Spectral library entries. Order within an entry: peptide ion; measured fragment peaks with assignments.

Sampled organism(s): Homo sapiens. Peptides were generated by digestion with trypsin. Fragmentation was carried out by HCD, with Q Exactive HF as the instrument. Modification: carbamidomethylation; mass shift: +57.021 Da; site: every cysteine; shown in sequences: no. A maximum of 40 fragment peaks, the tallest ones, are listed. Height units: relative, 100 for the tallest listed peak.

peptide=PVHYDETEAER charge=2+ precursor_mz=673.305
129.1023,"19.1"
136.0757,"5.5" Y immonium
147.1126,"10.2"
169.1335,"15.7" a2
175.1190,"19.4" y1
213.1600,"6.7"
237.1351,"6.9" int(VH)
262.0854,"7.6"
265.1294,"9.5"
273.1346,"9.2" int(HY-CO)
290.0805,"9.7"
301.1285,"13.3" int(HY)
303.9793,"7.5"
326.2434,"6.9"
334.1868,"16.5" b3
341.2184,"11.3"
359.2054,"5.9"
373.2078,"11.9"
374.2094,"12.0"
428.1919,"5.7"
545.2719,"9.6"
575.2435,"100.0" y9 2+
580.2338,"5.6"
581.2888,"7.3"
605.2877,"6.4" y5
624.7761,"8.0" y10 2+
629.7697,"18.9"
655.3298,"5.3"
663.7891,"5.3"
664.2982,"7.0" p-H2O 2+
734.3316,"12.6" y6
797.3599,"7.5"
849.3577,"34.7" y7
926.3954,"5.9"
954.4820,"9.0"
975.4281,"6.6"
1012.4225,"58.6" y8
1055.4550,"8.6"
1056.4446,"6.0"
1149.4816,"20.6" y9
Match confidence: confident, 99%

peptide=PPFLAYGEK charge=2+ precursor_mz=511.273
120.0809,"32.5" F immonium
126.0548,"10.2"
129.1023,"28.6" y1-H2O
130.0861,"24.5" y1-NH3
136.0756,"16.0" Y immonium
147.1127,"32.6" y1
167.1181,"7.1" a2
175.1185,"11.1"
195.1126,"9.5" b2
207.1127,"10.7" int(AY-CO)
217.1333,"36.5" int(PF-CO)
233.1643,"7.4"
235.1081,"6.5" int(AY)
245.0771,"6.4"
245.1278,"30.8" int(PF)
258.1452,"7.9" y2-H2O
303.9658,"20.1"
333.1760,"20.0" y3
342.1833,"10.5" b3
358.2133,"16.8" int(PFL)
427.2714,"6.7" a4
429.2538,"11.3"
455.2641,"12.5" b4
462.7448,"94.5" y8 2+
483.2947,"5.9"
496.2394,"29.8" y4
498.3081,"5.0" a5
526.3026,"16.1" b5
564.3203,"9.8"
567.2766,"38.2" y5
592.3127,"4.7" int(PFLAY)
661.3739,"4.7" a6
680.3607,"55.5" y6
689.3688,"5.0" b6
746.3912,"7.3" b7
778.3799,"6.7"
827.4292,"58.4" y7
847.4410,"5.8"
875.4290,"11.8" b8
924.4837,"100.0" y8
Match confidence: confident, 99%

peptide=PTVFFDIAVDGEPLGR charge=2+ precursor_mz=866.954
120.0810,"22.8" F immonium
129.1021,"23.6"
147.1127,"25.4"
171.1126,"23.1" a2
181.0967,"57.0" b2-H2O
185.1643,"19.5"
199.1078,"53.5" b2
253.0928,"31.3"
280.1654,"68.9" b3-H2O
298.1758,"52.1" b3
303.9524,"26.9"
350.2185,"42.2"
417.2490,"30.3" a4
435.2452,"23.3"
442.2767,"58.2" y4
445.2447,"27.6" b4
548.3013,"24.7"
628.3423,"83.2" y6
661.3928,"19.2"
707.3411,"33.0" b6
732.4293,"28.6"
743.3700,"42.8" y7
783.3796,"30.3"
795.4039,"20.6"
795.7459,"29.2"
796.0802,"17.7"
842.4374,"44.2" y8
869.4838,"46.8"
896.4609,"44.8"
913.4749,"100.0" y9
995.5370,"17.8"
1026.5604,"53.2" y10
1141.5839,"73.9" y11
1170.6528,"21.3"
1171.6498,"28.7"
1181.5980,"25.8"
1182.6187,"21.7"
1288.6528,"70.3" y12
1435.7208,"72.3" y13
1534.7850,"21.9" y14
Match confidence: confident, 99%